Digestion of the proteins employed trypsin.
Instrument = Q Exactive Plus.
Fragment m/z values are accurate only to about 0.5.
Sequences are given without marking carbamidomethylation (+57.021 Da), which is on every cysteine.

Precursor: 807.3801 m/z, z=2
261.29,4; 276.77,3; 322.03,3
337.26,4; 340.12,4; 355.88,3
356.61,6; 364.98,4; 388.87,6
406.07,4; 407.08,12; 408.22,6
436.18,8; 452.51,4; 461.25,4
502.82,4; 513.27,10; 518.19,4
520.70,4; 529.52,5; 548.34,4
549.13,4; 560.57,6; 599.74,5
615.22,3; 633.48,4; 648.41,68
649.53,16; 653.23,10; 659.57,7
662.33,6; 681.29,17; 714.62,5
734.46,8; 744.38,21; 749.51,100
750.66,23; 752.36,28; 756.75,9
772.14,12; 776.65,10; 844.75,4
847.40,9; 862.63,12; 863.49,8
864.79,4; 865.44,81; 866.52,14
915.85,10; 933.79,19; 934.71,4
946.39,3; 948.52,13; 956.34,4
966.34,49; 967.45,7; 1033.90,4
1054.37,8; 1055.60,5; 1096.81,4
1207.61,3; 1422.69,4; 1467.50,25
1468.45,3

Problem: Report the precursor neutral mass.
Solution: M = (m/z − 1.00728) × 2 = 1612.746 Da.

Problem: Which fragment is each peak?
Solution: 648.41 [y5] | 749.51 [y6] | 862.63 [y7] | 933.79 [y8] | 1096.81 [y9] | 461.25 [b4] | 518.19 [b5] | 681.29 [b6] | 752.36 [b7] | 865.44 [b8] | 966.34 [b9] | 847.40 [b8-H2O] | 948.52 [b9-H2O] | 653.23 [a6] | 649.53 [y5 isotope] | 750.66 [y6 isotope] | 863.49 [y7 isotope] | 866.52 [b8 isotope] | 934.71 [y8 isotope] | 967.45 [b9 isotope]

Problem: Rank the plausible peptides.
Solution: (-17.03)-QM(+15.99)DSGYALTPQYIK (confidence 99%)

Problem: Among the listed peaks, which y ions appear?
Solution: y5, y6, y7, y8 and y9.

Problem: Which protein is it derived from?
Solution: Penicillin-binding protein 2A (pbpA, P54488), residues 188 to 201.

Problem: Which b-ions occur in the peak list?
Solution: b4, b5, b6, b7, b8 and b9.